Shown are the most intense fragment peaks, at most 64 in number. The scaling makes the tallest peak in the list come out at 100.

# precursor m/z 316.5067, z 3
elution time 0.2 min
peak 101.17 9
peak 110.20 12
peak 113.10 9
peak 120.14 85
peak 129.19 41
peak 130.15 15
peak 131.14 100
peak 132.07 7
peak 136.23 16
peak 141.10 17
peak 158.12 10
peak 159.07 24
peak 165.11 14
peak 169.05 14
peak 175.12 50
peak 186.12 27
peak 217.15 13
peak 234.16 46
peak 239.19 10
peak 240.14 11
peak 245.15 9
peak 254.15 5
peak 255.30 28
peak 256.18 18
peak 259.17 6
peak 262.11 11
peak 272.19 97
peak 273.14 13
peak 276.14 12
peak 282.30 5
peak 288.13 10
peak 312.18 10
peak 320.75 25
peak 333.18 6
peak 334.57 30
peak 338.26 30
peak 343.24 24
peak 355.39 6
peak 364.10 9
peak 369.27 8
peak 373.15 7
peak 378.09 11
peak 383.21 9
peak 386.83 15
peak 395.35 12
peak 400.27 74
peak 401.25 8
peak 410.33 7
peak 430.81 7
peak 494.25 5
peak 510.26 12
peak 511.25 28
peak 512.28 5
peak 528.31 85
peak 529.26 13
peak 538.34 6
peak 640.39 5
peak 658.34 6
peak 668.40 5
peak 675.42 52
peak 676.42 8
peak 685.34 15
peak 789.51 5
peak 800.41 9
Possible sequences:
* SANFQKPR | 99%
Modified residues: none | Elemental formula: C41H66N14O12 | Calculated mass: 946.4985 Da | Matched intensity: 56% | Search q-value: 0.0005 | Source protein: Myosin-7 (MYH7, P12883) | Species: Homo sapiens | Order not fixed by the main ion series: none
Ions assigned: 120.14 immonium F; 131.14 a2; 141.10 b2-H2O; 158.12 y1-NH3; 159.07 b2; 175.12 y1; 245.15 a3; 254.15 y2-H2O; 272.19 y2; 338.26 y5²⁺; 383.21 y3-NH3; 395.35 y6²⁺; 400.27 y3; 401.25 y3 M+1; 430.81 y7²⁺; 511.25 y4-NH3; 512.28 y4-NH3 M+1; 528.31 y4; 529.26 y4 M+1; 675.42 y5; 789.51 y6

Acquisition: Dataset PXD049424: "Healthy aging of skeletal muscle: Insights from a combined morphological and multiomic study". The sample originates from Homo sapiens. Sample conditions: material: skeletal muscle biopsy; clinical group: healthy (no neuromuscular disorder); extract: whole tissue protein lysate, tryptic digest. Protease for the digest: trypsin. Acquisition details: instrument Orbitrap Fusion Lumos, fragmentation HCD. The fragment scans are low resolution (about ±0.5 m/z).